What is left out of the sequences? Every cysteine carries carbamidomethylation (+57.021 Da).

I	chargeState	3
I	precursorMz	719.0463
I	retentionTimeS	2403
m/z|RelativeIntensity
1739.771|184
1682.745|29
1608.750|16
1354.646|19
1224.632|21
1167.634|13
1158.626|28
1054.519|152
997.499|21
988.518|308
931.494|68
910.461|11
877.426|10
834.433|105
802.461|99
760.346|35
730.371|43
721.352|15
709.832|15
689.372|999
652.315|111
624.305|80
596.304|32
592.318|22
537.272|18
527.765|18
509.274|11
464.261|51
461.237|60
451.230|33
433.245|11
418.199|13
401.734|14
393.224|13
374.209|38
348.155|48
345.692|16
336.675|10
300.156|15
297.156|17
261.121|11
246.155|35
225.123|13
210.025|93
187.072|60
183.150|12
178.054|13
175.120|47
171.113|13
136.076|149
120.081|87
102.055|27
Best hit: SPYIYPLYGLGELPQAFAR
Match confidence: confident
PTMs: none; Formula: C104H151N23O27; Calculated monoisotopic mass: 2154.1150 Da; Precursor mass error: +1.0 ppm; Intensity explained: 79%; Bonds covered: 16 of 18; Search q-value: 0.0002; Source protein: Rab GDP dissociation inhibitor (ACA1_058790, L8GXB4); Location: 199-217; Species: Acanthamoeba castellanii; Stretches of unproven order: S1-Y3
Assignments:
y1	175.120
y2	246.155
y3	393.224
y4	464.261
y5	592.318
y6	689.372
y7	802.461
y7^2+	401.734
y8	931.494
y9	988.518
y11	1158.626
b3	348.155
b4	461.237
b5	624.305
b6	721.352
b7	834.433
b8	997.499
b9	1054.519
b11	1224.632
y6-NH3^2+	336.675
a4	433.245
a5	596.304
internal-GL	171.113
internal-GE	187.072
internal-PY	261.121
internal-PQA	297.156
internal-LGE	300.156
internal-PYI	374.209
internal-PYIY	537.272
E immonium	102.055
F immonium	120.081
Y immonium	136.076

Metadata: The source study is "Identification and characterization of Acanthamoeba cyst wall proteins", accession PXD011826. Organism(s): Acanthamoeba castellanii str. Neff. Recorded for this sample: strain: Neff; material: purified mature cyst walls. Digestion protease: trypsin.